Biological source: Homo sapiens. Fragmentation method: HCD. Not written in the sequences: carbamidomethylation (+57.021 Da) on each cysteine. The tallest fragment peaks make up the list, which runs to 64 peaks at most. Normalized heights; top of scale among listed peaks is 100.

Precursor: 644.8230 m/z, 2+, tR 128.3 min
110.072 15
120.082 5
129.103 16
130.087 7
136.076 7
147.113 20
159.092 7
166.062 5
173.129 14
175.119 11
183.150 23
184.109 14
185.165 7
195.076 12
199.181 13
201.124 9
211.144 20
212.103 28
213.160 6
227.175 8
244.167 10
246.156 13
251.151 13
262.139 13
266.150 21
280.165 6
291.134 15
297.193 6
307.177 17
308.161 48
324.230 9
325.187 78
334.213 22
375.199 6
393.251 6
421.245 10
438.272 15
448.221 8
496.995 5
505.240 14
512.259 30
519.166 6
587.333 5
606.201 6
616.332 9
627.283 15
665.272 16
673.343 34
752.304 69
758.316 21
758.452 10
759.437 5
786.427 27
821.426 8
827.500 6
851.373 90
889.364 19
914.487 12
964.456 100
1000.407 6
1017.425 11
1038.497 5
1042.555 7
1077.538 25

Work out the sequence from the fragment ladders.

The 2+ precursor at m/z 644.8230 corresponds to a neutral mass of 1287.631 Da.

For the y series, read from the C-terminus and start from water plus a proton (19.018):
y1 147.113: +128.095 = K
y2 262.139: +115.026 = D
y3 448.221: +186.082 = W
y4 505.240: +57.019 = G
y5 665.272: +160.032 = C(+57.02)
y6 752.304: +87.032 = S
y7 851.373: +99.069 = V
y8 964.456: +113.083 = L/I
y9 1077.538: +113.082 = L/I
MH+ exceeds the last y ion by 211.10, corresponding to a mass that would fit N + P

b ladder as read from the N-terminus, with a proton (1.007) as the base:
b2 212.103: +211.096 = a mass that would fit N + P
b3 325.187: +113.084 = L/I
b4 438.272: +113.085 = L/I

That gives <211.096>LLVSCGWDK; these steps do not settle the rest. Any L could be I.

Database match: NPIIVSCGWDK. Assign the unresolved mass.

NP weighs 211.096, for the gap of 211.096.
Peptide mass: 1287.628 Da (calculated).

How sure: 99%
Annotated peaks: {"964.456": "y8", "851.373": "y7", "325.187": "b3", "752.304": "y6", "308.161": "b3-NH3", "212.103": "b2", "1077.538": "y9", "183.150": "internal PI-CO", "147.113": "y1", "211.144": "internal PI", "307.177": "b3-H2O", "665.272": "y5", "129.103": "y1-H2O", "438.272": "b4", "505.240": "y4", "184.109": "a2", "262.139": "y2", "199.181": "internal II-CO", "195.076": "b2-NH3", "421.245": "b4-NH3", "324.230": "internal PII", "448.221": "y3", "227.175": "internal II", "185.165": "internal IV-CO", "130.087": "y1-NH3", "159.092": "imm(W)", "213.160": "internal IV", "519.166": "internal CGWD", "297.193": "a3"}
Likely co-fragmented peptide: RPFSQGLQQMMDHEAR [z=3] - y1 175.119, y2 246.156, y3 375.199, y4 512.259, y5 627.283, b6 673.343, b7 786.427, y7 889.364, b8 914.487, y8 1017.425